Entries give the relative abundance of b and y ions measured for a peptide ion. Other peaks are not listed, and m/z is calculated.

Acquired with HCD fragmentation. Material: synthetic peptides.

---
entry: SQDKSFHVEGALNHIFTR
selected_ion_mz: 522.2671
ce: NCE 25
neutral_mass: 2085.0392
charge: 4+
msms:
- [175.119, 5.67, "y1"]
- [216.098, 25.05, "b2"]
- [331.125, 5.42, "b3"]
- [337.193, 14.97, "y5 2+"]
- [415.693, 36.87, "b7 2+"]
- [423.235, 80.32, "y3"]
- [465.227, 21.07, "b8 2+"]
- [514.785, 36.99, "y9 2+"]
- [517.583, 100.00, "b14 3+"]
- [529.749, 16.74, "b9 2+"]
- [536.319, 38.60, "y4"]
- [543.283, 16.19, "y14 3+"]
- [555.278, 25.59, "b15 3+"]
- [579.307, 45.80, "y10 2+"]
- [585.981, 23.54, "y15 3+"]
- [593.778, 5.94, "b11 2+"]
- [624.323, 96.88, "y16 3+"]
- [628.841, 52.00, "y11 2+"]
- [650.320, 14.50, "b12 2+"]
- [673.378, 8.88, "y5"]
- [707.341, 68.21, "b13 2+"]
- [775.871, 26.03, "b14 2+"]

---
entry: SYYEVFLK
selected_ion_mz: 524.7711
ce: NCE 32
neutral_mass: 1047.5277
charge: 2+
msms:
- [147.113, 11.52, "y1"]
- [251.103, 23.73, "b2"]
- [260.197, 16.87, "y2"]
- [399.723, 2.69, "y6 2+"]
- [407.265, 25.07, "y3"]
- [414.166, 2.14, "b3"]
- [481.255, 1.70, "y7 2+"]
- [506.334, 22.90, "y4"]
- [543.209, 1.83, "b4"]
- [635.376, 27.44, "y5"]
- [642.277, 0.51, "b5"]
- [798.440, 100.00, "y6"]
- [961.503, 2.99, "y7"]

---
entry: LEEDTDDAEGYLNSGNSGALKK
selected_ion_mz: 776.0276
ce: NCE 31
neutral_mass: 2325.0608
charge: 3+
msms:
- [147.113, 17.29, "y1"]
- [243.134, 43.92, "b2"]
- [275.208, 17.72, "y2"]
- [372.177, 3.79, "b3"]
- [388.292, 10.96, "y3"]
- [431.243, 2.67, "y9 2+"]
- [459.329, 2.92, "y4"]
- [487.203, 2.60, "b4"]
- [488.265, 8.78, "y10 2+"]
- [516.350, 10.28, "y5"]
- [544.807, 18.63, "y11 2+"]
- [588.251, 3.92, "b5"]
- [603.382, 12.21, "y6"]
- [626.338, 16.43, "y12 2+"]
- [654.849, 33.76, "y13 2+"]
- [717.425, 5.96, "y7"]
- [719.370, 26.90, "y14 2+"]
- [754.889, 10.20, "y15 2+"]
- [774.447, 31.62, "y8"]
- [812.402, 8.97, "y16 2+"]
- [861.479, 51.07, "y9"]
- [869.916, 9.63, "y17 2+"]
- [920.440, 12.21, "y18 2+"]
- [975.522, 100.00, "y10"]
- [977.953, 11.76, "y19 2+"]
- [1042.474, 25.29, "y20 2+"]
- [1075.406, 3.72, "b10"]
- [1088.606, 59.47, "y11"]
- [1106.996, 9.69, "y21 2+"]
- [1238.469, 2.12, "b11"]
- [1251.669, 9.59, "y12"]
- [1308.691, 20.90, "y13"]
- [1437.733, 4.94, "y14"]

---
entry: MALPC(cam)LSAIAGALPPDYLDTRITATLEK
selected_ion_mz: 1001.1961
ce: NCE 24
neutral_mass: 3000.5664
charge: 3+
msms:
- [147.113, 2.46, "y1"]
- [203.085, 24.53, "b2"]
- [316.169, 21.07, "b3"]
- [413.222, 1.63, "b4"]
- [516.806, 4.08, "y9 2+"]
- [573.252, 5.46, "b5"]
- [686.336, 13.79, "b6"]
- [712.393, 4.77, "y12 2+"]
- [773.368, 6.19, "b7"]
- [818.433, 2.98, "y14 2+"]
- [844.406, 14.57, "b8"]
- [866.959, 100.00, "y15 2+"]
- [923.501, 25.13, "y16 2+"]
- [957.490, 15.66, "b9"]
- [959.020, 13.97, "y17 2+"]
- [987.531, 80.12, "y18 2+"]
- [1023.049, 70.22, "y19 2+"]
- [1028.527, 13.15, "b10"]
- [1032.605, 3.49, "y9"]
- [1079.591, 27.39, "y20 2+"]
- [1085.548, 3.76, "b11"]
- [1115.110, 17.86, "y21 2+"]
- [1156.585, 8.57, "b12"]
- [1158.626, 24.98, "y22 2+"]
- [1215.168, 7.18, "y23 2+"]
- [1269.669, 9.99, "b13"]
- [1295.183, 4.82, "y24 2+"]
- [1343.710, 36.63, "y25 2+"]
- [1732.912, 3.26, "y15"]

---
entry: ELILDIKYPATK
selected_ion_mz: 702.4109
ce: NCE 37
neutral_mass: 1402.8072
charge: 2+
msms:
- [147.113, 13.04, "y1"]
- [243.134, 100.00, "b2"]
- [248.160, 23.40, "y2"]
- [319.198, 6.21, "y3"]
- [354.208, 1.24, "y6 2+"]
- [356.218, 19.96, "b3"]
- [410.750, 6.87, "y7 2+"]
- [416.250, 98.97, "y4"]
- [468.263, 6.67, "y8 2+"]
- [469.302, 1.02, "b4"]
- [524.805, 9.47, "y9 2+"]
- [579.314, 42.29, "y5"]
- [581.348, 5.89, "y10 2+"]
- [584.329, 7.97, "b5"]
- [707.409, 26.15, "y6"]
- [820.493, 21.31, "y7"]
- [935.520, 34.01, "y8"]
- [988.571, 3.83, "b8"]
- [1048.604, 28.59, "y9"]
- [1161.688, 8.20, "y10"]

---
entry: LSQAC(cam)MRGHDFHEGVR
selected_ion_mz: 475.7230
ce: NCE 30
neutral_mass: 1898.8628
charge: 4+
msms:
- [175.119, 11.71, "y1"]
- [201.123, 12.99, "b2"]
- [299.159, 33.91, "y5 2+"]
- [331.209, 19.85, "y3"]
- [372.693, 38.31, "y6 2+"]
- [430.206, 7.46, "y7 2+"]
- [460.251, 33.35, "y4"]
- [498.736, 2.66, "y8 2+"]
- [500.891, 6.71, "y12 3+"]
- [524.570, 43.75, "y13 3+"]
- [567.256, 24.43, "y14 3+"]
- [596.267, 100.00, "y15 3+"]
- [597.310, 21.33, "y5"]
- [605.297, 2.63, "y10 2+"]
- [670.817, 12.05, "y11 2+"]
- [744.379, 21.25, "y6"]
- [750.833, 30.52, "y12 2+"]
- [786.351, 81.88, "y13 2+"]
- [859.406, 9.56, "y7"]

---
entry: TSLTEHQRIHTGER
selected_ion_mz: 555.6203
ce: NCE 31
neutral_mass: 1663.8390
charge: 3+
msms:
- [175.119, 15.26, "y1"]
- [189.087, 18.37, "b2"]
- [300.148, 0.94, "y5 2+"]
- [302.171, 2.53, "b3"]
- [361.183, 2.08, "y3"]
- [403.219, 1.88, "b4"]
- [434.741, 5.87, "y7 2+"]
- [462.231, 8.33, "y4"]
- [477.244, 4.06, "b8 2+"]
- [498.770, 15.98, "y8 2+"]
- [532.261, 1.66, "b5"]
- [533.786, 2.66, "b9 2+"]
- [567.300, 40.53, "y9 2+"]
- [599.290, 4.52, "y5"]
- [602.315, 6.78, "b10 2+"]
- [631.821, 32.06, "y10 2+"]
- [669.320, 2.31, "b6"]
- [681.350, 1.37, "b12 2+"]
- [682.345, 100.00, "y11 2+"]
- [712.374, 2.11, "y6"]
- [738.887, 65.92, "y12 2+"]
- [745.871, 7.65, "b13 2+"]
- [782.403, 23.75, "y13 2+"]

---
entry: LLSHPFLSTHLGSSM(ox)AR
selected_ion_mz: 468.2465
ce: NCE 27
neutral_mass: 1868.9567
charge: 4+
msms:
- [175.119, 3.42, "y1"]
- [197.099, 6.93, "y3 2+"]
- [227.175, 6.39, "b2"]
- [437.714, 5.83, "y8 2+"]
- [451.266, 2.78, "b4"]
- [473.906, 13.33, "y13 3+"]
- [480.223, 2.22, "y4"]
- [519.593, 11.90, "y14 3+"]
- [531.753, 4.82, "y10 2+"]
- [548.603, 23.95, "y15 3+"]
- [567.255, 2.52, "y5"]
- [586.298, 38.18, "y16 3+"]
- [588.296, 10.14, "y11 2+"]
- [624.277, 32.15, "y6"]
- [661.830, 8.30, "y12 2+"]
- [710.356, 100.00, "y13 2+"]
- [737.361, 12.57, "y7"]
- [874.420, 3.51, "y8"]
- [1062.500, 3.27, "y10"]

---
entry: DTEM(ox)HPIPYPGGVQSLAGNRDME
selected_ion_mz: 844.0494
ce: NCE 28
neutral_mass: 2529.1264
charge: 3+
msms:
- [148.060, 18.16, "y1"]
- [217.082, 7.24, "b2"]
- [279.101, 7.03, "y2"]
- [346.124, 10.55, "b3"]
- [560.756, 6.42, "y10 2+"]
- [630.219, 21.47, "b5"]
- [656.287, 17.38, "b12 2+"]
- [664.272, 9.40, "y5"]
- [715.838, 34.16, "y14 2+"]
- [721.293, 82.23, "y6"]
- [727.272, 5.92, "b6"]
- [792.331, 100.00, "y7"]
- [797.370, 9.57, "y15 2+"]
- [813.367, 13.60, "b15 2+"]
- [840.356, 49.83, "b7"]
- [905.415, 31.10, "y8"]
- [992.447, 63.92, "y9"]
- [1100.472, 62.60, "b9"]
- [1120.505, 35.52, "y10"]
- [1126.524, 12.81, "b21 2+"]
- [1254.546, 6.24, "b11"]
- [1276.595, 5.80, "y12"]
- [1311.567, 21.23, "b12"]
- [1333.616, 12.02, "y13"]
- [1410.636, 19.26, "b13"]
- [1430.669, 8.97, "y14"]